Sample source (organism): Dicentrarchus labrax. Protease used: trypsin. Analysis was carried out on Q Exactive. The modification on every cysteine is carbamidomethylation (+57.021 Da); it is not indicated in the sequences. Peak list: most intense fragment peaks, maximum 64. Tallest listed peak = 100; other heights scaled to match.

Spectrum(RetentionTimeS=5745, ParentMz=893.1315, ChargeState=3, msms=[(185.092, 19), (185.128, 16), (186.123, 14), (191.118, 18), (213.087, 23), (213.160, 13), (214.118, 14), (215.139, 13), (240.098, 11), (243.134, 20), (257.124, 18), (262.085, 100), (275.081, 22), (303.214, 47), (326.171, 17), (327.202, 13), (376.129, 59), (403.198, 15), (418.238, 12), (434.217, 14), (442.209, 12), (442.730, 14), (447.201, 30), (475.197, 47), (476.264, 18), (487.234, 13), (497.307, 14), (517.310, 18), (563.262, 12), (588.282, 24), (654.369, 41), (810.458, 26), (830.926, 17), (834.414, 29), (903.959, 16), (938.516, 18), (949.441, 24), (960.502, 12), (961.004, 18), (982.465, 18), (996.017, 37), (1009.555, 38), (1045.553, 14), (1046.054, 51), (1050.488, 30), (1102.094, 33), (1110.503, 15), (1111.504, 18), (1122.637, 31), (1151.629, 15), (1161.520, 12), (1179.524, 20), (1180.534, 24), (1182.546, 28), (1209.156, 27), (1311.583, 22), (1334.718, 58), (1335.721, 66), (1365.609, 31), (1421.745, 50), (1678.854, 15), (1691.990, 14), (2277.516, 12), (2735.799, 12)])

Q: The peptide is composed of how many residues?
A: Residue count: 24.

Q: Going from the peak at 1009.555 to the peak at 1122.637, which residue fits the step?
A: The separation is 113.082, consistent with leucine or isoleucine (L/I) at residue mass 113.084.

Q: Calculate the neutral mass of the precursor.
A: In daltons, 2676.373, from (m/z − 1.00728) × 3.

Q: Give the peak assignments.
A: 185.092 (internal-SP); 185.128 (internal-AL); 186.123 (internal-NV-CO); 213.087 (internal-PD); 213.160 (internal-VL); 214.118 (internal-NV); 215.139 (internal-LE-CO); 243.134 (internal-LE); 257.124 (internal-QQ); 262.085 (b2); 275.081 (internal-CN); 303.214 (y2); 326.171 (internal-PDI); 327.202 (internal-NVL); 376.129 (b3); 418.238 (y3); 447.201 (a4); 475.197 (b4); 487.234 (internal-CNVL); 517.310 (y4); 588.282 (b5); 654.369 (y5); 810.458 (y7); 830.926 (y15-NH3++); 903.959 (y16++); 938.516 (y8); 960.502 (y17++); 961.004 (y17++ iso1); 996.017 (y18++); 1009.555 (y9); 1045.553 (y19++); 1102.094 (y20++); 1122.637 (y10); 1151.629 (y21++); 1334.718 (y12); 1335.721 (y12 iso1); 1421.745 (y13)

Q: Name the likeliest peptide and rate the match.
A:
1. TCNVLVALEQQSPDIAQGVHVDRK, near certain, 99%

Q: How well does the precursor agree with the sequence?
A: From the calculated m/z, 893.1291, an error of +2.7 ppm follows.

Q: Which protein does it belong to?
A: S-adenosylmethionine synthase (mat1a, A0A8C4D966), residues 96 to 119.